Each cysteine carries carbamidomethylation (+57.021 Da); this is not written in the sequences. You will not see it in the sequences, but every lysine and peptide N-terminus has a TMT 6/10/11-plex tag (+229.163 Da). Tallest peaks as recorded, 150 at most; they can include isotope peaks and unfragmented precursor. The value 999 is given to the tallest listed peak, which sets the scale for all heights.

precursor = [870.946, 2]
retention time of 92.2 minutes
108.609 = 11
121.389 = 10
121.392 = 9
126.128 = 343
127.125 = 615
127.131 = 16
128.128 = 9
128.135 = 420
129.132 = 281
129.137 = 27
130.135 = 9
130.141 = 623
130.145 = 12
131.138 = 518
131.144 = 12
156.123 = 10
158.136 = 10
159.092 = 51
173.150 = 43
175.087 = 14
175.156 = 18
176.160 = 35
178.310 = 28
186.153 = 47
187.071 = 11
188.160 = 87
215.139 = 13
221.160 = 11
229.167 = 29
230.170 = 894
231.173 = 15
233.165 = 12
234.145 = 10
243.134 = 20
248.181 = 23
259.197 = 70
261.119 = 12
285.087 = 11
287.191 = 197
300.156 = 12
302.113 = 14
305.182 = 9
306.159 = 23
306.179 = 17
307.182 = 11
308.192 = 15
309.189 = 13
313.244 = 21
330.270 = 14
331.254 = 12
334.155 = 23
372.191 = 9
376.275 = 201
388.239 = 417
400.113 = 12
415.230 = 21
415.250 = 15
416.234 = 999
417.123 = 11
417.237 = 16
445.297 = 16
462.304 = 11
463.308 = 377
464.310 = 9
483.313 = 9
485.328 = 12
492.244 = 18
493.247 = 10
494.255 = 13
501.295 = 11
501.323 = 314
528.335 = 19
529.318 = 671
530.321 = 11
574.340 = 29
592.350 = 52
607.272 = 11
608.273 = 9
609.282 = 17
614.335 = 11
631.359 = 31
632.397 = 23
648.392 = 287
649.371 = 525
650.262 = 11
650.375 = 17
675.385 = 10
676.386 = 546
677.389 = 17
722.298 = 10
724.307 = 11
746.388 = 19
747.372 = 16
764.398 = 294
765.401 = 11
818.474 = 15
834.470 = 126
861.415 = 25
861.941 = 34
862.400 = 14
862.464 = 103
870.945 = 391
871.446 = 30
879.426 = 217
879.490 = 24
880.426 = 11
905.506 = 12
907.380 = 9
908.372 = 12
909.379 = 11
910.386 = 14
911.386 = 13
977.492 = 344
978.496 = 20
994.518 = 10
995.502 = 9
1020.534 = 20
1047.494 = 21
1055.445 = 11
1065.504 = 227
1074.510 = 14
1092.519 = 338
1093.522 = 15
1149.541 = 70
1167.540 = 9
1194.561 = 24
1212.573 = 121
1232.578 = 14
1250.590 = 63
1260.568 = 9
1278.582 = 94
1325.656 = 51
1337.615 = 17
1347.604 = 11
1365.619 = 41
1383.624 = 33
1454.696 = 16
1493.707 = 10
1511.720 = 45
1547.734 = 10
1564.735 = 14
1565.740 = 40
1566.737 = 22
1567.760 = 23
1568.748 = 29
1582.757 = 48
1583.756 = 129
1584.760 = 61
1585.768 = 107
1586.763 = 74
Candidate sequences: {"GELFWDDGESK": "near certain"}
PTMs: only the fixed ones
Molecular formula: C73[13C]8H119N15[15N]2O25
Explained intensity: 87%
Observed mass: 1739.877 Da
Order taken from the database: none
Annotated peaks: b2 416.234; tag ion 230.170; b3 529.318; reporter 130.141; reporter 127.125; b4 676.386; y4 649.371; reporter 131.138; reporter 128.135; a2 388.239; precursor^2 870.945; y2 463.308; b6 977.492; reporter 126.128; b7 1092.519; a3 501.323; y5 764.398; a4 648.392; reporter 129.132; y7 1065.504; y6 879.426; y1 376.275; b1 287.191; a5 834.470; y8 1212.573; b5 862.464; b9 1278.582; a1 259.197; b8 1149.541; a9 1250.590; y3 592.350; immonium W 159.092; y9 1325.656; b10 1365.619; precursor-H2O^2 861.941; y4-H2O 631.359; precursor^2 isotope 871.446; y3-H2O 574.340; reporter 129.137; y6-H2O 861.415; y8-H2O 1194.561; internal FW-CO 306.159; internal FW 334.155; y7-H2O 1047.494; internal EL 243.134; b6 isotope 978.496; y5-H2O 746.388; y4 isotope 650.375; b4 isotope 677.389; a10 1337.615; reporter 127.131; y2-H2O 445.297; y10 1454.696; b2 isotope 417.237; y5-NH3 747.372; tag ion isotope 231.173; b7 isotope 1093.522; y6-NH3 862.400; internal WD 302.113; b7-H2O 1074.510; internal EL-CO 215.139; reporter 130.145; reporter 131.144; internal GE 187.071; y6 isotope 880.426; y5 isotope 765.401; b3 isotope 530.321; internal DDGE 417.123; b10-H2O 1347.604; y2 isotope 464.310; reporter 128.128; b9-H2O 1260.568; reporter 130.135

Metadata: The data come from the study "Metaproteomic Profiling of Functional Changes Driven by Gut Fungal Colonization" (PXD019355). Source species: Mus musculus. The digestion used trypsin. Mass spectrometer: Orbitrap Fusion Lumos. Fragmentation method: HCD.